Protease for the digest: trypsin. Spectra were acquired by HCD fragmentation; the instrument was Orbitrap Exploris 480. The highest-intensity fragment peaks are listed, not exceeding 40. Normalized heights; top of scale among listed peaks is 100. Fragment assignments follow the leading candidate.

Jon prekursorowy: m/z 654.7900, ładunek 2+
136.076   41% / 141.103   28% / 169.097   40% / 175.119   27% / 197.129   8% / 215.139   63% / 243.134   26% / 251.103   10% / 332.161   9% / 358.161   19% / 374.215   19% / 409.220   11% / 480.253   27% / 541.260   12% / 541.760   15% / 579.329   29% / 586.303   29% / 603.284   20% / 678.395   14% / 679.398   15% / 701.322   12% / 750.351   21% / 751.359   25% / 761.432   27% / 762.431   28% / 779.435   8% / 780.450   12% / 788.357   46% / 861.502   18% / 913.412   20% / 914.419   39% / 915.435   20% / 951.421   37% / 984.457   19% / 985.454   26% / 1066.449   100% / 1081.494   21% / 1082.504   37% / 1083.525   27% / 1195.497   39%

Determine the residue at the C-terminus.
R (arginine).

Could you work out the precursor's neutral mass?
1307.565 Da, which is the difference m/z − 1.00728 multiplied by 2.

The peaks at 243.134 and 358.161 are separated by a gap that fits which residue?
Subtraction gives 115.027, which matches the residue mass of aspartate (D) (115.027).

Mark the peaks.
y1 +R (175.119), y4 +TFY (586.303), y5 +D (701.322), y6 +S (788.357), y7 +Y (951.421), y8 +D (1066.449), y9 +E (1195.497), b2 +LE (243.134), b3 +D (358.161), a2 (215.139), internal-YS (251.103), immonium Y (136.076)

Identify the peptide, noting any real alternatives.
1. LEDYSDTFYR (confident)
Probably mixed in: AVTHAVVTVPAYFNDAQR, charge 3, m/z 653.67; its peaks: y3 (374.215), b4 (409.220), b5 (480.253), b6 (579.329), y5 (603.284), b7 (678.395), y6 (750.351), y7 (913.412), y8 (984.457)